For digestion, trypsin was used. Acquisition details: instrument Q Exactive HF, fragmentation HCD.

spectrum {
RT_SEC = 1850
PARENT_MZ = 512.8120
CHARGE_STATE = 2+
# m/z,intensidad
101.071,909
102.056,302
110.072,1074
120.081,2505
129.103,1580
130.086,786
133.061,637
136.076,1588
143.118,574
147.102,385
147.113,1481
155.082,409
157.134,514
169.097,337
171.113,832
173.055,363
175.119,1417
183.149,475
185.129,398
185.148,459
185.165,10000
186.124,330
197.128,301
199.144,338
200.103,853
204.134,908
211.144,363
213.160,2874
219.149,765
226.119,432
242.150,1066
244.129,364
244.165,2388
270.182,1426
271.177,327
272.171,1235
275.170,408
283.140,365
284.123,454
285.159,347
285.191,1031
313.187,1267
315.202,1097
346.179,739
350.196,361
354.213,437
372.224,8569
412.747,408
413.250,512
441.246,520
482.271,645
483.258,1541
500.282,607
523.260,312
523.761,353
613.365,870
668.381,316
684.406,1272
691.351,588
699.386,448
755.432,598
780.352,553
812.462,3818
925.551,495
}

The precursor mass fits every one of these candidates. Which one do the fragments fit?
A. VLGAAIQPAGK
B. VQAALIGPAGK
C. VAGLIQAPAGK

Choice A (VLGAAIQPAGK). Matching b and y ions: 12 for A, 5 for B and 7 for C.

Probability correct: 99%
Peak assignments: {"imm Q": 101.07, "y1-H2O": 129.10, "y1-NH3": 130.09, "int. LG-CO": 143.12, "y1": 147.11, "int. AI-CO": 157.13, "int. PA": 169.10, "int. LG": 171.11, "int. AI": 185.13, "a2": 185.17, "y2-H2O": 186.12, "int. GAA": 200.10, "y2": 204.13, "b2": 213.16, "int. QP": 226.12, "int. IQ": 242.15, "b3": 270.18, "y3": 275.17, "int. AIQ": 313.19, "y4-H2O": 354.21, "y4": 372.22, "y5-NH3": 483.26, "y5": 500.28, "y6": 613.37, "y7": 684.41, "y8": 755.43, "y9": 812.46, "y10": 925.55}